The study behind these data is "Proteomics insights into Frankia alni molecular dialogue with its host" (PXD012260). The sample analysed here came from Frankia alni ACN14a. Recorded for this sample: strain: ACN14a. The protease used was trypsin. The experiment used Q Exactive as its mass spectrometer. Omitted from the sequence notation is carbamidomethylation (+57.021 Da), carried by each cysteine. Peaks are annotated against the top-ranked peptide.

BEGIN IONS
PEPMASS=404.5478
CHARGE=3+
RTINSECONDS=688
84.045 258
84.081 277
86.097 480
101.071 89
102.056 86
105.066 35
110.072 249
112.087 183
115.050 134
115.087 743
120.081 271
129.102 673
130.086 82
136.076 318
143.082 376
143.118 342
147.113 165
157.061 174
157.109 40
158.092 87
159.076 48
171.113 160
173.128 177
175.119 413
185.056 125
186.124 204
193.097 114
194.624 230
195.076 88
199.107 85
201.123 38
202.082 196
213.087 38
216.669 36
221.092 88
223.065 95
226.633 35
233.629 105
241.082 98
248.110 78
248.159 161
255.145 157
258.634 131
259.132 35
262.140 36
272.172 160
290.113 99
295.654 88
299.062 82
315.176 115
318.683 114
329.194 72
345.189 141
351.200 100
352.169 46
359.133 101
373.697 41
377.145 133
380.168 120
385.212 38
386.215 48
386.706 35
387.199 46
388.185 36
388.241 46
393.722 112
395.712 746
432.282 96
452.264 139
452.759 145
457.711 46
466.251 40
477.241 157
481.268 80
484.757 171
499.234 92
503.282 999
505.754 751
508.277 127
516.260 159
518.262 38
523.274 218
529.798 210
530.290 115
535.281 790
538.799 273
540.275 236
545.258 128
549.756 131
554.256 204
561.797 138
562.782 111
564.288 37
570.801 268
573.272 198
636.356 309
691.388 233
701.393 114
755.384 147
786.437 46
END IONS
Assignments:
112.087 → imm(R-NH3)
115.087 → a2
143.082 → b2
157.109 → y1-H2O
158.092 → y1-NH3
175.119 → y1
226.633 → y4-CH4SO(2+)
255.145 → y2-NH3
258.634 → y4(2+)
272.172 → y2
315.176 → internal-TGR
386.215 → internal-ATGR
452.264 → y4-CH4SO
452.759 → y9-CH4SO(2+)
484.757 → y9(2+)
499.234 → y4-NH3
503.282 → y10-CH4SO(2+)
516.260 → y4
535.281 → y10(2+)
538.799 → y11-CH4SO(2+)
561.797 → y11-H2O(2+)
570.801 → y11(2+)
691.388 → y7-CH4SO
755.384 → y7
Best hit: AATGRPAAPM[+15.9949]PR - 99%
Modifications: oxidation on M10 | Calculated mass: 1210.6241 Da | Error: -2.1 ppm | Matched intensity: 35% | Bond coverage: 7 of 11 | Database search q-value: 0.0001 | From protein: Esterase (FRAAL3585, Q0RJT2) | Measured neutral mass: 1210.622 Da